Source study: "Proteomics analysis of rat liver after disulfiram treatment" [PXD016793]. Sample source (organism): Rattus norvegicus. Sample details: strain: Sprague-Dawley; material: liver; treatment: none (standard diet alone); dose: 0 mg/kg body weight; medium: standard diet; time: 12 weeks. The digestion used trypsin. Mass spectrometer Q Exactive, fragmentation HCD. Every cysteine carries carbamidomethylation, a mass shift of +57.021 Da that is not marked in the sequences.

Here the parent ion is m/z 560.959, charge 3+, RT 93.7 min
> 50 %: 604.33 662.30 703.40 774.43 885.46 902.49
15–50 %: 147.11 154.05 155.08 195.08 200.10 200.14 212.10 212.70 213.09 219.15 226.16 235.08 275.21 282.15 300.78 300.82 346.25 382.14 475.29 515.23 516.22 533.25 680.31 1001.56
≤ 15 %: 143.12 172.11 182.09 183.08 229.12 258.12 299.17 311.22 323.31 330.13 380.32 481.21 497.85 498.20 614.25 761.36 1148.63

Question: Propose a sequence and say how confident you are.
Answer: QAVSM[Oxidation]FVQAVEEAKK, probability 0.99

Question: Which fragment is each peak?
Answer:
y1: 147.11
y2: 275.21
y3: 346.25
y4: 475.29
y5: 604.33
y6: 703.40
y7: 774.43
y8: 902.49
y9: 1001.56
y10: 1148.63
b2: 200.10
b3: 299.17
b5: 533.25
b6: 680.31
y8-NH3: 885.46
b2-H2O: 182.09
b2-NH3: 183.08
b3-NH3: 282.15
b5-H2O: 515.23
b5-NH3: 516.22
b6-H2O: 662.30
b7-H2O: 761.36
a2: 172.11
internal AK: 200.14
internal VE: 229.12
internal SM[Oxidation]: 235.08
internal EEA: 330.13
internal SM[Oxidation]F: 382.14

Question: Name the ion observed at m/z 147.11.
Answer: The ion y1 accounts for m/z 147.11: the last residue (K), charge 1+.

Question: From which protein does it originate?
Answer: Alpha-aminoadipic semialdehyde dehydrogenase (Aldh7a1, Q64057), residues 376 to 390.

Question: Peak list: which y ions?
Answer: y1, y2, y3, y4, y5, y6, y7, y8, y9 and y10.